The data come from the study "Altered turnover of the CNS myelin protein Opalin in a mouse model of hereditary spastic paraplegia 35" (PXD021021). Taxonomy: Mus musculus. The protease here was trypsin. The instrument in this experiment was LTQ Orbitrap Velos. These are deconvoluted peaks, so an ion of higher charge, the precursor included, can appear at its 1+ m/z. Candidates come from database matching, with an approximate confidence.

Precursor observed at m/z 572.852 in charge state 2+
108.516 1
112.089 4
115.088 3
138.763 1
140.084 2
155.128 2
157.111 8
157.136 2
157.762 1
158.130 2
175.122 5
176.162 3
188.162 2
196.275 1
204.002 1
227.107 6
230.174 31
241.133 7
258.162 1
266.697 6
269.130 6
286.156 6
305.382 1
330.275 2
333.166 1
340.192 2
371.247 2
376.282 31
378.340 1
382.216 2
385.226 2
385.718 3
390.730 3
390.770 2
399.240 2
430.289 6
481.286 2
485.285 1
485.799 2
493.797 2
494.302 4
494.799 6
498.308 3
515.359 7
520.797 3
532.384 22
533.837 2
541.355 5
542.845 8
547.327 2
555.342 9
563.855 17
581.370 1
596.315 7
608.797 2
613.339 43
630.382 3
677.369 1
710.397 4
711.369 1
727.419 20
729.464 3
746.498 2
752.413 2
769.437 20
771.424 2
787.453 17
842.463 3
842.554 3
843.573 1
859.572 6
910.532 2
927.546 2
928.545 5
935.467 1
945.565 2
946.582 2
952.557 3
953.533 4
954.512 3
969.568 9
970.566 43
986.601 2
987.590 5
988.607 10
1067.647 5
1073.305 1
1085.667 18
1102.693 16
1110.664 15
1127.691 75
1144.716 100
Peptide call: REIVDRK[TMT6plex], probability 50%; or RELVDRK[TMT6plex], probability 50%
Precursor neutral mass: 1143.689 Da
Peak annotations (first sequence):
112.089  imm. R-NH3
230.174  whole tag
258.162  a2
269.130  b2-NH3
286.156  b2
371.247  a3
376.282  y1
382.216  b3-NH3
385.226  b6²⁺
399.240  b3
430.289  y5²⁺
481.286  b4-NH3
485.799  y6-H2O²⁺
494.799  y6²⁺
498.308  b4
515.359  y2-NH3
532.384  y2
563.855  precursor-H2O²⁺
596.315  b5-NH3
613.339  b5
630.382  y3-NH3
729.464  y4-NH3
752.413  b6-NH3
769.437  b6
842.554  y5-NH3
859.572  y5
988.607  y6
1144.716  precursor